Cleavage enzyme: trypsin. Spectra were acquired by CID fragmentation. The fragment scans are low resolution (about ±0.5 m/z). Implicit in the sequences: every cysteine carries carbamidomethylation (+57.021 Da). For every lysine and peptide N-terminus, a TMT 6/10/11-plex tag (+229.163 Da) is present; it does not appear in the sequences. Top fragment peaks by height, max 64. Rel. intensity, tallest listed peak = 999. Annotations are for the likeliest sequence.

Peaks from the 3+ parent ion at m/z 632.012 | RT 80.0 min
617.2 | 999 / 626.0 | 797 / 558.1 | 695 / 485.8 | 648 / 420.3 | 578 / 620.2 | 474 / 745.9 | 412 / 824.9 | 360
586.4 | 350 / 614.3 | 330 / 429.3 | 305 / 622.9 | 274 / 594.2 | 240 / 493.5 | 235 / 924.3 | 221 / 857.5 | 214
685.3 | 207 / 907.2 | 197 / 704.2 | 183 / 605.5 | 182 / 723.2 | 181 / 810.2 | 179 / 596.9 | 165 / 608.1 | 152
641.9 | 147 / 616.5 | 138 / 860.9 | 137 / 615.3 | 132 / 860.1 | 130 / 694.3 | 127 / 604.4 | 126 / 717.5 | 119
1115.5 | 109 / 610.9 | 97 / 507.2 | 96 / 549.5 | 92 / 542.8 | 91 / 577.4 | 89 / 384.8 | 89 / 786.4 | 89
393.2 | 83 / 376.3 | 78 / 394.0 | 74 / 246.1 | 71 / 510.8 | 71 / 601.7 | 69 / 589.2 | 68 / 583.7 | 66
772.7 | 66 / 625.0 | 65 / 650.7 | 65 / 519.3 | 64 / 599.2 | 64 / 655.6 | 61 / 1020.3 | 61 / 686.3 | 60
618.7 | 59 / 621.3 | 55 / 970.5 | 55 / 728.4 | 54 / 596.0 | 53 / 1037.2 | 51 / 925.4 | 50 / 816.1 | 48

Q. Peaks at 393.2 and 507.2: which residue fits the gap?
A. A residue mass of 114.0, that of asparagine (N), matches the observed gap of 114.0.

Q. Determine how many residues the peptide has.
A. Its length is 16 residues.

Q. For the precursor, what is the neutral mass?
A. It comes to 1893.014 Da, via (m/z − 1.00728) × 3.

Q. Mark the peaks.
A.
246.1  y2
393.2  y3
507.2  y4
594.2  y5
723.2  y6
810.2  y7
924.3  y8
519.3  y9^2+
605.5  y11^2+
786.4  b6
857.5  b7
429.3  b7^2+
970.5  b8
485.8  b8^2+
542.8  b9^2+
586.4  b10^2+
650.7  b11^2+
694.3  b12^2+
824.9  b14^2+
860.9  b15^2+
577.4  b10-18^2+
641.9  b11-18^2+
685.3  b5 or b12-18^2+
626.0  precursor-18^3+
925.4  y8 isotope

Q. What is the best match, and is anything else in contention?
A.
#1 LSAAITALNSESNFAR - almost certain, 99%

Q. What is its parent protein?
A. Citrate synthase, mitochondrial (Cs, Q9CZU6), residues 168 to 183.